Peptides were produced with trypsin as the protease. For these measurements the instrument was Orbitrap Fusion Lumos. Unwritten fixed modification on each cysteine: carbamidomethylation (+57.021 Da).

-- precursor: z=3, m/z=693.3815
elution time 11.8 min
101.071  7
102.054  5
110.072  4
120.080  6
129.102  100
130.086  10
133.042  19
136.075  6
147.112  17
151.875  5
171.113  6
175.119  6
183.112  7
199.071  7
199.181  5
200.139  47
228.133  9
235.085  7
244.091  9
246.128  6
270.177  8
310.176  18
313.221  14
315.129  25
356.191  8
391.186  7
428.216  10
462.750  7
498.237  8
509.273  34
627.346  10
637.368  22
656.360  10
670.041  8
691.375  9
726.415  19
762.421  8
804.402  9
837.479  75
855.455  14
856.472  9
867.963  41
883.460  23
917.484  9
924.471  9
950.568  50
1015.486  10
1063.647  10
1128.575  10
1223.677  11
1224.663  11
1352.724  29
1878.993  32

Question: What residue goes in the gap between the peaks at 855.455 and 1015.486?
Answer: Gap: 160.031 | Match: cysteine (C) with carbamidomethylation | Residue mass: 160.031

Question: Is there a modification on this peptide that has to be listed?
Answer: Nope.

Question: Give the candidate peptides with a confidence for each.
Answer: AKINEAVECLLSLKAQYK
Confidence: very strong, 99%

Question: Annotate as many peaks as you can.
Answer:
129.102  y1-H2O
837.479  y7
950.568  y8
200.139  b2
509.273  y4
1878.993  y16
1352.724  y11
315.129  int. NEA
883.460  y15^2+
637.368  y5
133.042  imm(C(cam))
726.415  b7
310.176  y2
147.112  y1
313.221  b3
855.455  b8
1223.677  y10
1063.647  y9
627.346  b6
130.086  y1-NH3
1128.575  b10
1015.486  b9
428.216  int. INEA
228.133  int. IN
244.091  int. NE
183.112  b2-NH3
101.071  imm(Q)
171.113  int. AV
136.075  imm(Y)
102.054  imm(E)

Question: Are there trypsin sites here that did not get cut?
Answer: 2 left uncut: after K2 and K14.